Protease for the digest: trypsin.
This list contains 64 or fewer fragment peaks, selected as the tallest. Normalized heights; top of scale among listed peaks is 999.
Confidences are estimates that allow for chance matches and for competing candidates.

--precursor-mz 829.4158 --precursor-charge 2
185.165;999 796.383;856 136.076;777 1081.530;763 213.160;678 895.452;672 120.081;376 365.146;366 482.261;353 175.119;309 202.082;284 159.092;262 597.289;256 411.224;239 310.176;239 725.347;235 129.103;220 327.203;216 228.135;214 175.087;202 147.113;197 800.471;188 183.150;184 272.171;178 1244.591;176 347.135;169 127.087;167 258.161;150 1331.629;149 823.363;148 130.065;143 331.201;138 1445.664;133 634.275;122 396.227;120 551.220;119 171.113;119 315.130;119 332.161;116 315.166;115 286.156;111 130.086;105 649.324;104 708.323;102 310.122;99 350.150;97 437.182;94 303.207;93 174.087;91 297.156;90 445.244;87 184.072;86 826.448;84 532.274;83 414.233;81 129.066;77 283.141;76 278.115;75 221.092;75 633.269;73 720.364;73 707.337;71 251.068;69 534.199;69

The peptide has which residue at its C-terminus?
Lysine, K.

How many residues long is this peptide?
The peptide is 14 residues long.

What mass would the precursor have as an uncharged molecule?
1656.817 Da, the result of (m/z minus 1.00728) times 2.

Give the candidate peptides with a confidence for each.
VLNSYWVAQDATYK
P(correct): 99%
Could also be: none

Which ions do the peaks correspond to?
y1-H2O = 129.103, y1-NH3 = 130.086, Y immonium = 136.076, y1 = 147.113, W immonium = 159.092, VA internal = 171.113, NS-CO internal = 174.087, NS-H2O internal = 184.072, a2 = 185.165, NS internal = 202.082, b2 = 213.160, LN internal = 228.135, WV-CO internal = 258.161, WV internal = 286.156, LNS-H2O internal = 297.156, y2 = 310.176, AQD internal = 315.130, LNS internal = 315.166, b3 = 327.203, NSY-H2O internal = 347.135, YW internal = 350.150, NSY internal = 365.146, b4-H2O = 396.227, y3 = 411.224, b4 = 414.233, SYW internal = 437.182, y4 = 482.261, y5 = 597.289, y6-H2O = 707.337, y6-NH3 = 708.323, y6 = 725.347, y7 = 796.383, y8 = 895.452, y9 = 1081.530, y10 = 1244.591, y11 = 1331.629, y12 = 1445.664

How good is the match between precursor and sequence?
The theoretical value, m/z 829.4147, yields a relative error of +1.4 ppm.

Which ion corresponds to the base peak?
The identity of the m/z 185.165 peak is a2: the first 2 residues (VL), charge 1+, minus CO.

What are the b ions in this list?
b2, b3 and b4.